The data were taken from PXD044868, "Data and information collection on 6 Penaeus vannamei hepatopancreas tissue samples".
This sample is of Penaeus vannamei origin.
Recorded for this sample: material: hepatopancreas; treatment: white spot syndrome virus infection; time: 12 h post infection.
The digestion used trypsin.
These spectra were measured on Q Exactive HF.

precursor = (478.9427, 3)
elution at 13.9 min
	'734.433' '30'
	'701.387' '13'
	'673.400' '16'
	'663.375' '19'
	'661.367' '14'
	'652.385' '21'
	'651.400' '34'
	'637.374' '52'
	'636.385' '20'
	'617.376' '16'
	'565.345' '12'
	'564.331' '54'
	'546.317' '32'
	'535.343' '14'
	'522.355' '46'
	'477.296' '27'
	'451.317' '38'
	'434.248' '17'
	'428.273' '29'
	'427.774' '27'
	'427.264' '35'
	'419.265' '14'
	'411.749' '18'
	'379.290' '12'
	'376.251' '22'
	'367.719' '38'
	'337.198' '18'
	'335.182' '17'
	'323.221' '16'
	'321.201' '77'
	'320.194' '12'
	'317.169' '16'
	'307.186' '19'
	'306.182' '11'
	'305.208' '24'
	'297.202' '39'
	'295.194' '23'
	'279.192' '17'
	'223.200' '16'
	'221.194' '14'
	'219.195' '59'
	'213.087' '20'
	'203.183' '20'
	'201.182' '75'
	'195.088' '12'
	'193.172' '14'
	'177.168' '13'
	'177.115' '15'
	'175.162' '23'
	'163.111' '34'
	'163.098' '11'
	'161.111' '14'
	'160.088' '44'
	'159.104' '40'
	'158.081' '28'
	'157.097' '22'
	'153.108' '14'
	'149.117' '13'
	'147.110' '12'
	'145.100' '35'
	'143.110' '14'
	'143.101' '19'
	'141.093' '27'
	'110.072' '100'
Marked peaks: 451.317 (y1); 522.355 (y2); 637.374 (y3); 734.433 (y4); 367.719 (y4(2+)); 477.296 (b2); 564.331 (b3); 701.387 (b4); 546.317 (b3-H2O); 110.072 (imm H)
Top hit: [iTRAQ8plex]-TASHPDAK[iTRAQ8plex], very high, 99%
Molecular formula: C48[13C]14H103N17[15N]2O19
Bonds covered: 6 of 7
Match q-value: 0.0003
Protein match: EF-hand domain-containing protein (C7M84_017785, A0A423SJ38)
Residues: 87-94
Protein's organism: Penaeus vannamei